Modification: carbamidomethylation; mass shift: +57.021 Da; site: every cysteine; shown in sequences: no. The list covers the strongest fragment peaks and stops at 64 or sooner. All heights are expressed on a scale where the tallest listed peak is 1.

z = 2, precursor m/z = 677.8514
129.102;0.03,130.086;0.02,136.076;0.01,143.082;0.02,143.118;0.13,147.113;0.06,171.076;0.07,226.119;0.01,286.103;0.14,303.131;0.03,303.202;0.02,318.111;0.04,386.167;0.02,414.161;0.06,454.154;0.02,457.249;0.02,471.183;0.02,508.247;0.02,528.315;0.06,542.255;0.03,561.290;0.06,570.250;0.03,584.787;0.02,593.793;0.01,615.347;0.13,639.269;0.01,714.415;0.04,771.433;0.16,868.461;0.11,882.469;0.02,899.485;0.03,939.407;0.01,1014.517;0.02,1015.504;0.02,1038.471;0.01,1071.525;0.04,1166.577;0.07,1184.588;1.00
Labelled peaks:
- 147.113: y1
- 303.202: y3
- 528.315: y6
- 615.347: y7
- 714.415: y8
- 771.433: y9
- 899.485: y10
- 1014.517: y11
- 1071.525: y12
- 1184.588: y13
- 129.102: y1-H2O
- 130.086: y1-NH3
- 882.469: y10-NH3
- 1166.577: y13-H2O
- 143.118: a2
- 143.082: internal P[Oxidation]G-CO
- 171.076: internal P[Oxidation]G
- 226.119: internal GPA
- 286.103: internal P[Oxidation]GD
- 414.161: internal P[Oxidation]GDQ
- 471.183: internal P[Oxidation]GDQG
- 570.250: internal P[Oxidation]GDQGV
Assignment: GIP[Oxidation]GDQGVSGPAGVK
Confidence: 0.90
Mods: oxidation on P3 | Matched intensity: 83% | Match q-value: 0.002 | Protein: Collagen alpha-2(I) chain isoform X1 (col1a2, Q6IQX2) | Protein positions: 564-578 | Observed mass: 1353.688 Da | Residues whose order the peaks leave open: G1-I2, G10-A12, G13-V14

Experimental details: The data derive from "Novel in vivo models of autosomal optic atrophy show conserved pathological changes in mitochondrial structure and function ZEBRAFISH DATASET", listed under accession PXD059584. The sample is from Danio rerio. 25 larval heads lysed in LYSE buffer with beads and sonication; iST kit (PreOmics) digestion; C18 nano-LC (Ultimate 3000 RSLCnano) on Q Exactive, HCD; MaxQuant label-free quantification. The sample: material: larval heads. Enzyme: trypsin. The peptides were measured on Q Exactive. Note that fragments of known charge are reported as if singly charged.